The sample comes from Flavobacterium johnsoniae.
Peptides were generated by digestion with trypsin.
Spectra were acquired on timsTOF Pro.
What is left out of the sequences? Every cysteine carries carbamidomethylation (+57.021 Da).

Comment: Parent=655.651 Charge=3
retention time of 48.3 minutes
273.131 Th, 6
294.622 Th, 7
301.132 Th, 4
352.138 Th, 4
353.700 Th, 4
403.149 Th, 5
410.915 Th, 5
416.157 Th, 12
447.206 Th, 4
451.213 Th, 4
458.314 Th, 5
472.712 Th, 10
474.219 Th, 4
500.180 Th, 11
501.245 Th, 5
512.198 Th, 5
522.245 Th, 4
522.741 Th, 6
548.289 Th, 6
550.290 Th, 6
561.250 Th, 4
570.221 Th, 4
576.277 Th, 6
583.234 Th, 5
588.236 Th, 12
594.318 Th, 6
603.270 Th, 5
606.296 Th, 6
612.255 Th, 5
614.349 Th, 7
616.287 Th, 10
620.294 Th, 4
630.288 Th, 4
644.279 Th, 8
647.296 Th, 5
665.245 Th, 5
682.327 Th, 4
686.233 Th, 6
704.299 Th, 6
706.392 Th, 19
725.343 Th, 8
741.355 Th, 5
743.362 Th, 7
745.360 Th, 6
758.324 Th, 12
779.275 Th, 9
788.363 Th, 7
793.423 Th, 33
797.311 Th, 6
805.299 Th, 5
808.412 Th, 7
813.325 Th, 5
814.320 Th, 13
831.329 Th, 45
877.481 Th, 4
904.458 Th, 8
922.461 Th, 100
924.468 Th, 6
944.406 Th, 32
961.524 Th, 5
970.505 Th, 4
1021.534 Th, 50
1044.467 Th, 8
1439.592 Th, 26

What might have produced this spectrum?
NWDTADQLVESINGFQK 99%

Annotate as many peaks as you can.
273.131,a2
301.132,b2
353.700,y6++
403.149,internal DTAD
416.157,b3
500.180,b4-NH3
570.221,b5-H2O
576.277,y5-NH3
588.236,b5
686.233,b6-NH3
706.392,y6
793.423,y7
813.325,b7-H2O
831.329,b7
904.458,y8-H2O
922.461,y8
944.406,b8
1021.534,y9

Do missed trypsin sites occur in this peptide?
Missed cleavages: none.

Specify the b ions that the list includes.
b2, b3, b5, b7 and b8.

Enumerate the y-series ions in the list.
y6, y7, y8 and y9.

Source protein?
Cytochrome c-type biogenesis protein CcsB (SAMN05444388_11031, A0A1M5SLW5), residues 728 to 744 (not unique: other genes encoding it, 1).